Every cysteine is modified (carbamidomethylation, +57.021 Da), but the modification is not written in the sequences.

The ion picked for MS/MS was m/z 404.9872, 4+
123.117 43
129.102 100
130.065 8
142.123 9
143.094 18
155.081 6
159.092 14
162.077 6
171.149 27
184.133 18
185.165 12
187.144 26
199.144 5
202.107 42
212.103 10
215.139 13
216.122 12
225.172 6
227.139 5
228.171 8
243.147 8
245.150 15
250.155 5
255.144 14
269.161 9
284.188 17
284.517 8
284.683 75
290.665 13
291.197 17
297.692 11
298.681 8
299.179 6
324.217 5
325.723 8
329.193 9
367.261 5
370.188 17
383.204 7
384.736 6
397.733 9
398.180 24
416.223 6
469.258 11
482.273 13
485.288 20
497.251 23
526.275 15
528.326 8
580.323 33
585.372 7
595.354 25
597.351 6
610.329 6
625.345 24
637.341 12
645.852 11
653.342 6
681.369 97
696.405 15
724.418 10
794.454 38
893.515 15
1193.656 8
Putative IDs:
1. VVKPGGWVITAT(-h2o)PGPR: 85%
2. something else: 15%
PTMs: dehydration on T12; Calculated mass: 1615.9198 Da; Precursor mass error: -0.1 ppm; Observed mass: 1615.920 Da
Fragment assignments: [(159.092, "imm W"), (171.149, "a2"), (199.144, "b2"), (212.103, "internal PGG"), (255.144, "y5²⁺"), (290.665, "y6²⁺"), (329.193, "y3"), (397.733, "y8²⁺"), (398.180, "internal PGGW"), (497.251, "internal PGGWV"), (580.323, "y6"), (637.341, "y13-NH3²⁺"), (645.852, "y13²⁺"), (681.369, "y7"), (724.418, "b7"), (794.454, "y8"), (893.515, "y9"), (1193.656, "y12")]

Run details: The study's record names Escherichia coli and Saccharomyces cerevisiae. Sample conditions: material: recombinant Trx-Pol32 RBM (aa 248-264) fusion protein expressed in E. coli; treatment: in vitro kinase reaction with TAP-tagged Cka2. The peptides result from digestion with trypsin. MS2 spectra: HCD, acquired on Orbitrap Exploris 480.